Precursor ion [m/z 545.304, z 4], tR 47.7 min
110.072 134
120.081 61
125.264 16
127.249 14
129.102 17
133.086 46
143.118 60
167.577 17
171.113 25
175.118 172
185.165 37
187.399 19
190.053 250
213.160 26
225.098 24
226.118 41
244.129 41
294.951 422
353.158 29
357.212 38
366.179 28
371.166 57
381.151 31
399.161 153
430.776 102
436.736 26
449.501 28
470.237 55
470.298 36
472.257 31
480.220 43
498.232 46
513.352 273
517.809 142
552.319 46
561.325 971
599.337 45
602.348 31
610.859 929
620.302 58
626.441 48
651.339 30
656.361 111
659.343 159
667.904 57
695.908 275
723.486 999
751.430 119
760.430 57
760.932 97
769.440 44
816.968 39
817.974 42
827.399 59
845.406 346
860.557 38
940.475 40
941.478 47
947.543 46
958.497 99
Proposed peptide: [Acetyl]-M[Oxidation]DKILEGLVSSSHPLPLKR (prob. 99%)
Modified residues: acetylation on the N-terminus and oxidation on M1
Backbone bonds with an ion: 12 of 18
From protein: Ubiquitin carboxyl-terminal hydrolase 38 (USP38, Q8NB14)
Ion assignments:
ion	m/z
H immonium	110.072
internal GL-CO	143.118
internal GL	171.113
y(1)	175.118
internal LV-CO	185.165
b(1)	190.053
internal LV	213.160
internal SH	225.098
internal DK	244.129
internal DKI	357.212
internal SSSH	399.161
y(7)^2	430.776
internal DKIL	470.298
y(4)	513.352
y(9)^2	517.809
y(10)-H2O^2	552.319
y(10)^2	561.325
y(11)-NH3^2	602.348
y(11)^2	610.859
b(5)	659.343
y(13)^2	695.908
y(6)	723.486
y(14)-H2O^2	751.430
y(14)^2	760.430
y(14)^2+i	760.932
y(15)^2	816.968
b(7)-H2O	827.399
b(7)	845.406
b(8)-H2O	940.475
b(8)-H2O+i	941.478
b(8)	958.497

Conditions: Material from Homo sapiens was analysed. Proteins were cut into peptides with trypsin. Dissociation method: HCD.